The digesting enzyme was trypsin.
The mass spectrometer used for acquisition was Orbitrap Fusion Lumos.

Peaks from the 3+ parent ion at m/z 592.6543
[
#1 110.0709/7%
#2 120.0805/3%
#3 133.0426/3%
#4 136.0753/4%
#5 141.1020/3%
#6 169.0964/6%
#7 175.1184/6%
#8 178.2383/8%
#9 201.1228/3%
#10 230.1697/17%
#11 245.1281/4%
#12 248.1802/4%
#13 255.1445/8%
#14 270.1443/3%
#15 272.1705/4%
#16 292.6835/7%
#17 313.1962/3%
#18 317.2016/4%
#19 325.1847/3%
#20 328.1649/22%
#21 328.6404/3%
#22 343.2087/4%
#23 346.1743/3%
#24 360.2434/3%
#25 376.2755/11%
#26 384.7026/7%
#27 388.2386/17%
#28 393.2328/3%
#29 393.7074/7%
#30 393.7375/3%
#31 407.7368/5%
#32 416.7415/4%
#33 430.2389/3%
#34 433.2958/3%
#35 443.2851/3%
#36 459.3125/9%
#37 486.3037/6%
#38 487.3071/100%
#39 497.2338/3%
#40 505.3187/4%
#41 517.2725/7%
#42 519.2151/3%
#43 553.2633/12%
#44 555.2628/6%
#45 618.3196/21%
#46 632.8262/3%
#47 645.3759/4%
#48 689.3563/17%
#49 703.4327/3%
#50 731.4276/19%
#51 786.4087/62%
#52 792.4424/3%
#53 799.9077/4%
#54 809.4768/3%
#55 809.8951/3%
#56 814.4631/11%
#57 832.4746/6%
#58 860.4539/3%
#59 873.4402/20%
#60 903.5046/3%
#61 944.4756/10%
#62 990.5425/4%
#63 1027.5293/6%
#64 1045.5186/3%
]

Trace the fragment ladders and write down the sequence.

The precursor, m/z 592.6543 with charge state 3+, has neutral mass 1774.941 Da.

y ladder, starting at 19.018 for water plus a proton, read from the C-terminus:
y1 175.1184: +156.1006 = R
y2 272.1705: +97.0521 = P
y3 343.2087: +71.0382 = A
y4 430.2389: +87.0302 = S
y5 517.2725: +87.0336 = S
y6 618.3196: +101.0471 = T
y7 689.3563: +71.0367 = A
y8 786.4087: +97.0524 = P
y9 873.4402: +87.0315 = S
y10 944.4756: +71.0354 = A
y11 1045.5186: +101.0430 = T
From the last y ion to the whole peptide (MH+): 730.43 = an unresolved gap

Stepping through the b ions from the N-terminus, beginning from a proton (1.007):
b1 317.2016: +316.1943 = S with the terminal +229.16
b2 388.2386: +71.0370 = A
b3 487.3071: +99.0685 = V
b5 731.4276: +244.1205 = possibly F + P, or L/I + M (order not shown)
b6 832.4746: +101.0470 = T
b7 903.5046: +71.0300 = A
b8 990.5425: +87.0379 = S

Together the steps give (+229.16)-SAV<gap 244.1205>TASPATSSAPR, with each open stretch written as its mass.

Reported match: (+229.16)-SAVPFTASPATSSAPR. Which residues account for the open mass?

244.1205 Da is PF, whose residues add up to 244.121.
Total: 1774.942 Da calculated, 1774.941 Da from the precursor.

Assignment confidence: 0.99
Fragment assignments: 120.08 = imm. F, 141.10 = internal PA-CO, 169.10 = internal PA, 175.12 = y1, 230.17 = whole tag, 245.13 = internal PF, 255.14 = y2-NH3, 270.14 = internal PAT, 272.17 = y2, 317.20 = b1, 328.16 = internal PFT-H2O, 343.21 = y3, 346.17 = internal PFT, 360.24 = a2, 384.70 = y8-H2O++, 388.24 = b2, 393.71 = y8++, 430.24 = y4, 459.31 = a3, 487.31 = b3, 517.27 = y5, 618.32 = y6, 689.36 = y7, 703.43 = a5, 731.43 = b5, 786.41 = y8, 814.46 = b6-H2O, 832.47 = b6, 873.44 = y9, 903.50 = b7, 944.48 = y10, 990.54 = b8, 1045.52 = y11